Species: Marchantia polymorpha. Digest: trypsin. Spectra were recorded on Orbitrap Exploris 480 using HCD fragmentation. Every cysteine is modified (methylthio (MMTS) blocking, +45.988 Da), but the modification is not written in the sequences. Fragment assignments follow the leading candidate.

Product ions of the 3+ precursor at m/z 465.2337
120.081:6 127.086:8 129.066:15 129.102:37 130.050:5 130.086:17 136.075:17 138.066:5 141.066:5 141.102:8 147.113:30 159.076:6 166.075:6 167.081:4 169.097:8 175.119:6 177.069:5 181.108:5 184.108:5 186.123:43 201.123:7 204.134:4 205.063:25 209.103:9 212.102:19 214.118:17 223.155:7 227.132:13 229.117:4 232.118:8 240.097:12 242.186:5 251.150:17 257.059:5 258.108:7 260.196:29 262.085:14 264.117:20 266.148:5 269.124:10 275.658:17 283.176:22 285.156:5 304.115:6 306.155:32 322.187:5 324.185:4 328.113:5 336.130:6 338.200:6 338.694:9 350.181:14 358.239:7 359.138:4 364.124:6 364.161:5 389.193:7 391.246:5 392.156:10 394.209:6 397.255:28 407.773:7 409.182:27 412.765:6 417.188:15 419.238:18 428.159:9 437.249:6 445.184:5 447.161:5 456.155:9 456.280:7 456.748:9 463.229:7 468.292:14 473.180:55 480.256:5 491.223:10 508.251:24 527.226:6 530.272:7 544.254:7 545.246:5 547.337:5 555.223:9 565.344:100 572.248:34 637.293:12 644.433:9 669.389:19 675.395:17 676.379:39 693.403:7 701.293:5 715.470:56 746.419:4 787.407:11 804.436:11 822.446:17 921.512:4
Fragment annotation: 147.113 = y1; 260.196 = y2; 397.255 = y3; 468.292 = y4; 565.344 = y5; 283.176 = y5 2+; 693.403 = y6; 822.446 = y7; 921.512 = y8; 205.063 = b2; 262.085 = b3; 359.138 = b4; 473.180 = b5; 572.248 = b6; 701.293 = b7; 129.102 = y1-H2O; 130.086 = y1-NH3; 242.186 = y2-H2O; 676.379 = y6-NH3; 338.694 = y6-NH3 2+; 804.436 = y7-H2O; 141.066 = b2-CH4SO; 409.182 = b5-CH4SO; 456.155 = b5-NH3; 508.251 = b6-CH4SO; 555.223 = b6-NH3; 637.293 = b7-CH4SO; 177.069 = a2; 445.184 = a5; 544.254 = a6; 212.102 = internal-GGP; 269.124 = internal-GPN; 306.155 = internal-PAH; 322.187 = internal-AHL; 419.238 = internal-PAHL
Top candidate: M[Oxidation]GGPNVEQPAHLK
Est. probability: 99%
Modified residues: oxidation on M1; Elemental formula: C59H96N18O19S; Precursor error: -1.9 ppm; Explained intensity: 53%; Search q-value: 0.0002; Source protein: Importin N-terminal domain-containing protein (AXG93_369s1380, A0A176VSM4); Taxon: Marchantia polymorpha; Neutral mass: 1392.679 Da; Residues the ladder does not order: M1-G2